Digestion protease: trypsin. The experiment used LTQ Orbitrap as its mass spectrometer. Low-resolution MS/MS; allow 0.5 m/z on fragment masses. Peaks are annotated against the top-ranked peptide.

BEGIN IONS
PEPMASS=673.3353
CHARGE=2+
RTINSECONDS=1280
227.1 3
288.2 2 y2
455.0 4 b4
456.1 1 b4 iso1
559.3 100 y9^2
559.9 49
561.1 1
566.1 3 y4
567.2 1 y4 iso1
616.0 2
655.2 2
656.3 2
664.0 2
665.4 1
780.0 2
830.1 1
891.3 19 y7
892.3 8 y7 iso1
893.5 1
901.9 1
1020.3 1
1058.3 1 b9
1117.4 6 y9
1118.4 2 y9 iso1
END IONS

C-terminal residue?
It is arginine (R).

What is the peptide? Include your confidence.
DLPEPEVYDLR, probability 0.99

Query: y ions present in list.
y2, y4, y7 and y9.

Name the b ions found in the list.
b4 and b9.